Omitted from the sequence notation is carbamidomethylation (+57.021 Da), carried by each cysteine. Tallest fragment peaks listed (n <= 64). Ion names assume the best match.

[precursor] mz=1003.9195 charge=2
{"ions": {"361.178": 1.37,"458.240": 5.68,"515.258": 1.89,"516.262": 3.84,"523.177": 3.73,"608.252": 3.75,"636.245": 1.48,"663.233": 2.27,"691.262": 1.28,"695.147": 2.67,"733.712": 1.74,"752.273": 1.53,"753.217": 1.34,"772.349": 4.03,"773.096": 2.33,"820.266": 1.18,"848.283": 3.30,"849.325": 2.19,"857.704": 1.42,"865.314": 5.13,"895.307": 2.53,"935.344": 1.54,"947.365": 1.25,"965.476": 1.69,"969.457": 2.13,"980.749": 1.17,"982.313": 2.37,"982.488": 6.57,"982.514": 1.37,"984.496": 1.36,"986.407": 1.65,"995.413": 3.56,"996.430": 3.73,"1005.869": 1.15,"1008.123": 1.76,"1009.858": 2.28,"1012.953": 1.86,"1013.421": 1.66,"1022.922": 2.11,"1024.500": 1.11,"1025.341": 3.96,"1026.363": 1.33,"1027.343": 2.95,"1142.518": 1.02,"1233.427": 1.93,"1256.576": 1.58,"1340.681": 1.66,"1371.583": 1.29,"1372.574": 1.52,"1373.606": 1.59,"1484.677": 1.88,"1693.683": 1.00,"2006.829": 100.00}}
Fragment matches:
m/z 361.178: y3 +GER
m/z 458.240: y4 +P
m/z 515.258: y5 +G
m/z 772.349: y7 +QE
m/z 982.488: y9 +PL
m/z 1142.518: y10 +C
m/z 1256.576: y11 +N
m/z 1371.583: y12 +D
m/z 1484.677: y13 +I
m/z 523.177: b4
m/z 636.245: b5 +I
m/z 865.314: b7 +DN
m/z 1025.341: b8 +C
m/z 965.476: y9-NH3
m/z 848.283: b7-NH3
m/z 608.252: a5
m/z 995.413: prec-NH3(2+)
m/z 2006.829: prec
Peptide: YDEDIDNCPLQEGPGER, high, 99%
Calculated monoisotopic mass: 2005.8323 Da
Error: -3.9 ppm
Backbone bonds with an ion: 9 of 16
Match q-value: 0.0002
From protein: Cystatin-12 (Cst12, Q9DAN8)
Neutral mass: 2005.824 Da

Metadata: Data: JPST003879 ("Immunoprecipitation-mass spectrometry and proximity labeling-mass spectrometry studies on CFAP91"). Source organism: Mus musculus. Proteins were proteolysed with trypsin.